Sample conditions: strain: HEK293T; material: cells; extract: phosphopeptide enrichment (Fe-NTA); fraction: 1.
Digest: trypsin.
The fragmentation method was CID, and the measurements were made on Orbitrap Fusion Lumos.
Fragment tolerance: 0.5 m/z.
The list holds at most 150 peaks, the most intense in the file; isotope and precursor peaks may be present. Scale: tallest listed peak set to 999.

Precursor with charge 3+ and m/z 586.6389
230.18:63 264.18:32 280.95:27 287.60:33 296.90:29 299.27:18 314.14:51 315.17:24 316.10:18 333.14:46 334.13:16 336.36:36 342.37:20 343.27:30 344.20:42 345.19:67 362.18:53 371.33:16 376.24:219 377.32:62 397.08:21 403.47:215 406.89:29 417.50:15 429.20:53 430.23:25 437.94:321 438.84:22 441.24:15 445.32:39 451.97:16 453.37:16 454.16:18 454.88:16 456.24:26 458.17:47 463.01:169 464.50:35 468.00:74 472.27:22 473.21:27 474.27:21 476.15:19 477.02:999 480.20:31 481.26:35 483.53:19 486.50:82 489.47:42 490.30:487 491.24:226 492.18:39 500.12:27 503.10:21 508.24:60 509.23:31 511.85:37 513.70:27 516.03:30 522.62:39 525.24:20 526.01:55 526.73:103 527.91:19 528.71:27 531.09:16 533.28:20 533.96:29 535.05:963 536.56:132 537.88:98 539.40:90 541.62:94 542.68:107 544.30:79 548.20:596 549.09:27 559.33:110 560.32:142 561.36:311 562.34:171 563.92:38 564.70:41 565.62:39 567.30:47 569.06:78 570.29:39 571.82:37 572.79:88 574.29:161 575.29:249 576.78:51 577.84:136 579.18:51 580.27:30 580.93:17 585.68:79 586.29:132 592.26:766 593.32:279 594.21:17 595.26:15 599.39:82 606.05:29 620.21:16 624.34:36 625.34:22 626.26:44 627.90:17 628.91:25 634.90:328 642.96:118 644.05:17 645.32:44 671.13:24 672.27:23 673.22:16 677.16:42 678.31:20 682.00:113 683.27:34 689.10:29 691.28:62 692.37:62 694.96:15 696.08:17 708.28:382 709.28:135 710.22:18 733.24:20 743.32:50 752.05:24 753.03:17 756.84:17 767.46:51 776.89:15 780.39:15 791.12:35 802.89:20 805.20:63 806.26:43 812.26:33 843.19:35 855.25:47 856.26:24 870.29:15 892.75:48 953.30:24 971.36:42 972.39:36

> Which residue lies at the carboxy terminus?
Lysine [K].

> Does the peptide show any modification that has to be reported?
Yes, the peptide bears a TMT 6/10/11-plex tag on the N-terminus, phosphorylation on S6 and a TMT 6/10/11-plex tag on K11.

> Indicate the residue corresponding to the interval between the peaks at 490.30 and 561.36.
Delta = 71.06; match: alanine (A) (residue mass 71.04).

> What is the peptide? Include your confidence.
(+229.16)-NFTPPS(+79.97)PFANK(+229.16) [0.99]

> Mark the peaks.
477.02 -> b6^2 or b7-H3PO4^2, 535.05 -> y7^2 or y8-H3PO4^2, 592.26 -> b3, 490.30 -> y2, 708.28 -> y4 or y10^2, 634.90 -> b9^2, 437.94 -> y6-H3PO4^2, 561.36 -> y3, 593.32 -> b3 isotope, 376.24 -> y1, 403.47 -> y5^2, 574.29 -> b3-H2O, 642.96 -> b10-H3PO4^2, 526.73 -> y7-NH3^2 or y7-H2O^2, 599.39 -> b8^2, 486.50 -> y7-H3PO4^2 or y6^2, 377.32 -> y1 isotope, 344.20 -> b1, 953.30 -> b6

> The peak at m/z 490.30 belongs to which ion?
At m/z 490.30: y2, corresponding to the last 2 residues (NK), charge 1+.

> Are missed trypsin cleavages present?
It has none.

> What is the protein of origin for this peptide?
Ubinuclein-1 (UBN1, Q9NPG3), residues 816 to 826.